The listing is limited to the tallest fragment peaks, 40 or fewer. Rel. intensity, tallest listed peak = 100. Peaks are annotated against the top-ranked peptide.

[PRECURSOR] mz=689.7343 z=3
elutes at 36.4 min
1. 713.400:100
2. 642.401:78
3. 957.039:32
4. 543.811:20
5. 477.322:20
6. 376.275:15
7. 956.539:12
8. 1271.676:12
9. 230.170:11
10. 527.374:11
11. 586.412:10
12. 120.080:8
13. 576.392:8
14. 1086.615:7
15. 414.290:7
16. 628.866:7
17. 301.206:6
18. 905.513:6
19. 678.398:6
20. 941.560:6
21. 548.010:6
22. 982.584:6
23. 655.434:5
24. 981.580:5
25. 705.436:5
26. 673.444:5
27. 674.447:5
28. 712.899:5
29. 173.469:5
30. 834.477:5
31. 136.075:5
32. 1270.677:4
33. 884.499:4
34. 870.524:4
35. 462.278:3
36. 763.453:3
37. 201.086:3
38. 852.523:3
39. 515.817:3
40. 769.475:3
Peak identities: none
Peptide: unknown

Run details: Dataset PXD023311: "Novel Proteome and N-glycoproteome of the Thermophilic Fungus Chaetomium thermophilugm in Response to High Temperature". Sample: Thermochaetoides thermophila. Recorded for this sample: strain: CGMCC 3.17990; material: mycelium; medium: CCM medium; time: 3 days growth; temperature: 30, 50 and 55 °C mixed in one TMT set; fraction: 18. Proteolysis was carried out with trypsin. Instrument and fragmentation method: Q Exactive Plus, HCD.